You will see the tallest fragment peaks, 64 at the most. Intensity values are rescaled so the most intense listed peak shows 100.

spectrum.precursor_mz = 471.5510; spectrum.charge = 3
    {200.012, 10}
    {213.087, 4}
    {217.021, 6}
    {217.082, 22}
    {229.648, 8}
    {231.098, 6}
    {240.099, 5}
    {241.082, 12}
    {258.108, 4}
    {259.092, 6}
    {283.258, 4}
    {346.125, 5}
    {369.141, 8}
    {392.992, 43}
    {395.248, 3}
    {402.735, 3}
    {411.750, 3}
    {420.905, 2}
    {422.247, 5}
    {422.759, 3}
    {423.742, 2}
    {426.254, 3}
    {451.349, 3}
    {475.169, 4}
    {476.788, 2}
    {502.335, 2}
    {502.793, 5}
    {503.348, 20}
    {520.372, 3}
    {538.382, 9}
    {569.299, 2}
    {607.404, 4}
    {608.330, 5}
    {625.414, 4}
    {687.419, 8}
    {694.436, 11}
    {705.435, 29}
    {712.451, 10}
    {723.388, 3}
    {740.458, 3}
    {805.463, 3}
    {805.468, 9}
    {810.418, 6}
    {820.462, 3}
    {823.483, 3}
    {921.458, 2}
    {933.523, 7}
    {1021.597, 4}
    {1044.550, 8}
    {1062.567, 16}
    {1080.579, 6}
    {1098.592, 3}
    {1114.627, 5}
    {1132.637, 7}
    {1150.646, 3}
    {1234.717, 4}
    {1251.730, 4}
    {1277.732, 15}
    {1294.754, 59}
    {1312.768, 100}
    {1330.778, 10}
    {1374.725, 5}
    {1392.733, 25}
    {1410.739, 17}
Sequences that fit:
* SEEEQSSSS(ph)VK(+4)K(+4) - 0.55
* SEEEQSSS(ph)SVK(+4)K(+4) - 0.25
* SEEEQSS(ph)SSVK(+4)K(+4) - 0.10
Localization is not certain.
Organism: Homo sapiens
Ion assignments, taking the likeliest candidate:
m/z 217.08: b2
m/z 712.45: y7-98
m/z 538.38: y5-98
m/z 810.42: y7
m/z 346.13: b3
m/z 625.41: y6-98
m/z 283.26: y2
m/z 475.17: b4
m/z 1098.59: y10-98
m/z 451.35: y4-98
m/z 723.39: y6
m/z 921.46: y8-17

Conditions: Source organism: Homo sapiens. Enzyme: trypsin. Data acquired on Q Exactive HF-X. These are deconvoluted peaks, so an ion of higher charge, the precursor included, can appear at its 1+ m/z.